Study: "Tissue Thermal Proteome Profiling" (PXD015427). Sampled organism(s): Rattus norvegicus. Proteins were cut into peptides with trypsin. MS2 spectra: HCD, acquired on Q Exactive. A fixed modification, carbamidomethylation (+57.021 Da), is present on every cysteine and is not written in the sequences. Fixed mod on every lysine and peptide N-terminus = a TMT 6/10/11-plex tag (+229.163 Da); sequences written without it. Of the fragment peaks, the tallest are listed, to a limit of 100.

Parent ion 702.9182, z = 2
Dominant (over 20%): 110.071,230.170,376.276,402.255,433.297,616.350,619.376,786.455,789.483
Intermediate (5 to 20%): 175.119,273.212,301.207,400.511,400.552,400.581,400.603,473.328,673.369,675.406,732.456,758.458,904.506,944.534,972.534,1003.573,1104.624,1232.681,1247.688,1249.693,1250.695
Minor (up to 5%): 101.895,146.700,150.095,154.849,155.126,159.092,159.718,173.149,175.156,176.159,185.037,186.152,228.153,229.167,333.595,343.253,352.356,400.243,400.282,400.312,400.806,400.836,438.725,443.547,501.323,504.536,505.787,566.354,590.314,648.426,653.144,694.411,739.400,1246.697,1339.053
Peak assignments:
376.28,y(1) +K
433.30,y(2) +G
619.38,y(3) +W
732.46,y(4) +L
789.48,y(5) +G
904.51,y(6) +N[+0.9840]
1003.57,y(7) +V
1104.62,y(8) +T
301.21,b(1) +A
402.26,b(2) +T
501.32,b(3) +V
616.35,b(4) +N[+0.9840]
673.37,b(5) +G
786.46,b(6) +L
972.53,b(7) +W
273.21,a(1)
473.33,a(3)
758.46,a(6)
944.53,a(7)
159.09,imm. W
230.17,intact tag
Proposed sequence: ATVN[+0.9840]GLWGK
Confidence: 0.99
Modifications: deamidation on N4 | Elemental formula: C59[13C]8H107N13[15N]2O17 | Theoretical neutral mass: 1403.8178 Da | Mass error: +2.8 ppm | Explained intensity: 64%